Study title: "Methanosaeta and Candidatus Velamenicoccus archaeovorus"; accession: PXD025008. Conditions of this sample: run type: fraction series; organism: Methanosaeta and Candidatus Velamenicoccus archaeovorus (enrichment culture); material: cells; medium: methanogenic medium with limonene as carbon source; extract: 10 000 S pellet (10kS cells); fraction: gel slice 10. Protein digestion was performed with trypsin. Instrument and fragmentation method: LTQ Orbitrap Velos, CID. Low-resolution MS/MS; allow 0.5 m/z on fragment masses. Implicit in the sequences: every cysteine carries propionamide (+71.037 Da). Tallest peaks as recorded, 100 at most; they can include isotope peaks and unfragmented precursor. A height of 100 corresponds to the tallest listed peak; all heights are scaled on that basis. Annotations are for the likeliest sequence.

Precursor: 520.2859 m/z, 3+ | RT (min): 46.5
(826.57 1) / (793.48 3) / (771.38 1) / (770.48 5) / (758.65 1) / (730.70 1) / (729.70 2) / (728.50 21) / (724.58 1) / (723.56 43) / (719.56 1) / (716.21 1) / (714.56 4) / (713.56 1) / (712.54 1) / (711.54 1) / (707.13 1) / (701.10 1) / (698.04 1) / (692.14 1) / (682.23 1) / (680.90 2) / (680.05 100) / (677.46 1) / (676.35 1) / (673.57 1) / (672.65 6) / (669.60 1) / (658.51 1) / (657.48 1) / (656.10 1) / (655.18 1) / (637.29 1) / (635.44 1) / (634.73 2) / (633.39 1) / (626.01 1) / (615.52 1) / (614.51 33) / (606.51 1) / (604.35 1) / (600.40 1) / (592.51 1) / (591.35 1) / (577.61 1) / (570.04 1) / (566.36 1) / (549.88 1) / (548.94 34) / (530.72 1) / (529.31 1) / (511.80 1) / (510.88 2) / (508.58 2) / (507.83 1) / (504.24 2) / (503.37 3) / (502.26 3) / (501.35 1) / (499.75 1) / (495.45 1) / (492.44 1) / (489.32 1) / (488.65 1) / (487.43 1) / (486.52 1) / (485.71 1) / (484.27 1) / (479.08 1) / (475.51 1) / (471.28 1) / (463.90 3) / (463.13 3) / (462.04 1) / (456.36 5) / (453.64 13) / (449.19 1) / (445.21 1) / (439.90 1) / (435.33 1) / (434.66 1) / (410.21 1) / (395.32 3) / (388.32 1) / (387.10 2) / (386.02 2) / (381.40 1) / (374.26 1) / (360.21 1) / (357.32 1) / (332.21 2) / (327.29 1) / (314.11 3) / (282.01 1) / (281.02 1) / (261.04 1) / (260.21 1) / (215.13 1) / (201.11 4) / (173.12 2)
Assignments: b2 201.11 | b3-H2O 314.11 | b7++ 395.32 | y12+++ 453.64 | b4 463.13 | b5-H2O 502.26 | y10++ 548.94 | y11++ 614.51 | y12++ 680.05 | y13-H2O++ 714.56 | y13++ 723.56 | y7 770.48 | y7 13C 771.38
First choice: LSMMGLRPGEQLVK [99%]
Mods: none; Calculated mass: 1557.8371 Da; Error: -0.8 ppm; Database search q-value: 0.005